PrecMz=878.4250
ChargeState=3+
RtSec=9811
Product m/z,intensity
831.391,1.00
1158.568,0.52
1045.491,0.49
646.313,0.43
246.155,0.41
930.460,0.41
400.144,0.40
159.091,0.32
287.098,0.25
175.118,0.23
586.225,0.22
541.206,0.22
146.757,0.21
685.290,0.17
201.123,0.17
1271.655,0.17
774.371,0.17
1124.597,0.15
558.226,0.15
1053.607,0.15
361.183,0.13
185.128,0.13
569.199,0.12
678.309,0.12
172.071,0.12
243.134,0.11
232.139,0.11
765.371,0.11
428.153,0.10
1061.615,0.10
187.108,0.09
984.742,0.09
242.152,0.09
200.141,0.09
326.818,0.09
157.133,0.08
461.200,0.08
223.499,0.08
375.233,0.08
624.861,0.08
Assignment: [+42.0106]-AGNDWVNSYLEAILDVGQGLDDAR 99%
PTMs: acetylation on the N-terminus | Formula: C114H173N31O41 | Calculated monoisotopic mass: 2632.2405 Da | Precursor error: +4.8 ppm | Explained intensity: 73% | Bonds covered: 13 of 23 | Source protein: Sucrose-phosphate synthase 1 (SPS1, Q94BT0) | Protein positions: 2-25 | Protein's organism: Arabidopsis thaliana | Precursor neutral mass: 2632.253 Da | Residues whose order the peaks leave open: A1-D4, N7-A12, G19-D21
Annotated peaks:
157.133: internal-AI-CO
159.091: immonium W
172.071: internal-GN
175.118: y1+
185.128: internal-AI
243.134: internal-LE
246.155: y2+
287.098: internal-GND
361.183: y3+
400.144: b4+
558.226: a5+
569.199: b5-NH3+
586.225: b5+
646.313: y6+
685.290: b6+
774.371: y7+
831.391: y8+
930.460: y9+
1045.491: y10+
1158.568: y11+
1271.655: y12+

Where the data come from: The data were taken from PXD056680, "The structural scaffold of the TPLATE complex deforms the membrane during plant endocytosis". Source organism: Arabidopsis thaliana. Proteolysis: trypsin.